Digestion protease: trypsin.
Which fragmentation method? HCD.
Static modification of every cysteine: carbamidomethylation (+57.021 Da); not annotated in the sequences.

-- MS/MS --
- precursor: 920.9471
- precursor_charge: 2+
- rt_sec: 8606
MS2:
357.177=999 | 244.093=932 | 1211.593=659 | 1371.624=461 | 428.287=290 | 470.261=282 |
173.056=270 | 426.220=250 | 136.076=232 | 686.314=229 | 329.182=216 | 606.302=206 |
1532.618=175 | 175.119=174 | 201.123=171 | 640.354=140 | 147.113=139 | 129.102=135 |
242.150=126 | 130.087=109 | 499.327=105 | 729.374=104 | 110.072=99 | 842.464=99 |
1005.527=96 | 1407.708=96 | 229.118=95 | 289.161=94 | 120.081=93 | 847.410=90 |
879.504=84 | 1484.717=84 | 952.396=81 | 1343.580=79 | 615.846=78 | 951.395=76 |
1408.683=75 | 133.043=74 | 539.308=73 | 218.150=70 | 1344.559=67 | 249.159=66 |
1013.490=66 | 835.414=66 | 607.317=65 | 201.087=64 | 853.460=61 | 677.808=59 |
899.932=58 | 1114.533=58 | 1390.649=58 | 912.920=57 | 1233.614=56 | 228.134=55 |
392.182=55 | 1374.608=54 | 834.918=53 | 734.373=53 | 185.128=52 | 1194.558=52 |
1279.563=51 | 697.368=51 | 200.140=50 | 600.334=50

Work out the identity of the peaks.
| m/z | ion |
|---|---|
| 175.119 | y1 |
| 289.161 | y2 |
| 426.220 | y3 |
| 539.308 | y4 |
| 640.354 | y5 |
| 853.460 | y7 |
| 1013.490 | y8 |
| 1114.533 | y9 |
| 1211.593 | y10 |
| 606.302 | y10++ |
| 1371.624 | y11 |
| 686.314 | y11++ |
| 1484.717 | y12 |
| 834.918 | y14++ |
| 173.056 | b1 |
| 244.093 | b2 |
| 357.177 | b3 |
| 470.261 | b4 |
| 1194.558 | y10-NH3 |
| 677.808 | y11-NH3++ |
| 329.182 | a3 |
| 185.128 | int(AL) |
| 201.123 | int(VT) |
| 110.072 | imm(H) |
| 133.043 | imm(C(cam)) |
| 835.414 | y14++ iso1 |

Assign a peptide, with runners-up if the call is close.
- (carb)-EALICPTCNVTIHNR, confident

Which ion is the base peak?
What appears at m/z 357.177 is b3, namely the first 3 residues (EAL), charge 1+.